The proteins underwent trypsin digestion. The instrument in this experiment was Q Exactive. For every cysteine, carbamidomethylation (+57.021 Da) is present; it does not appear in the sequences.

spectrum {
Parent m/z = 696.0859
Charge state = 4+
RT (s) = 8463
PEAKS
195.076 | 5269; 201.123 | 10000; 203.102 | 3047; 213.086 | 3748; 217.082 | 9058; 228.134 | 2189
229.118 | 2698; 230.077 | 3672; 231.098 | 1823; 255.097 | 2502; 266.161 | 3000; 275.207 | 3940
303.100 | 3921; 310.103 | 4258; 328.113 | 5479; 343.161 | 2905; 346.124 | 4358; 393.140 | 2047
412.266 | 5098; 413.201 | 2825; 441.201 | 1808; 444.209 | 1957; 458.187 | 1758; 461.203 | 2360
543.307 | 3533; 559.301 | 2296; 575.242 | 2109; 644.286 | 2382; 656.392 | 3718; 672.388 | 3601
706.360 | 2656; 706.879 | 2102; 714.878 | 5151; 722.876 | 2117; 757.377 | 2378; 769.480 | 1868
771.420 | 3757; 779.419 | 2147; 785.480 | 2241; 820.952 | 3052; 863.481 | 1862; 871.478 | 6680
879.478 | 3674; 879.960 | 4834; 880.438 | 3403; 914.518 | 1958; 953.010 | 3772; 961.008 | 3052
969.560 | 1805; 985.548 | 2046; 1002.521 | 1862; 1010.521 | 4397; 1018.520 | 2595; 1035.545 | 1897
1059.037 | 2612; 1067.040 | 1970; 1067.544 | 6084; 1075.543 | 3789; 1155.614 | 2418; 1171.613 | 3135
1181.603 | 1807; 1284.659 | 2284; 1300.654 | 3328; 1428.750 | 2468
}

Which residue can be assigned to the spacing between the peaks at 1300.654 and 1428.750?
Gap of 128.096 observed, consistent with residue mass 128.095 for lysine (K).

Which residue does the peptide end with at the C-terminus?
K, lysine.

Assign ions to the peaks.
255.097 b2-CH4SO | 275.207 y2 | 328.113 internal-ETD-H2O | 343.161 internal-DLN | 346.124 internal-ETD | 393.140 internal-NDY | 412.266 y3 | 444.209 internal-TDLN | 458.187 internal-DLND | 559.301 y4 | 672.388 y5 | 706.360 y12-NH3++ | 714.878 y12++ | 771.420 y13++ | 820.952 y14++ | 871.478 y15++ | 914.518 y7 | 953.010 y16++ | 985.548 y8 | 1010.521 y17++ | 1035.545 y18-CH4SO++ | 1059.037 y18-NH3++ | 1067.544 y18++ | 1171.613 y10 | 1181.603 y20++ | 1300.654 y11 | 1428.750 y12

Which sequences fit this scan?
(ac)-M(ox)ETDLNDYTVIKEGEAEILM(ox)HKK
Assignment confidence: 99%

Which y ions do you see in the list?
y2, y3, y4, y5, y7, y8, y10, y11, y12, y13, y14, y15, y16, y17, y18 and y20.

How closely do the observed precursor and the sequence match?
By calculation the m/z is 696.0885, which means an error of -3.7 ppm.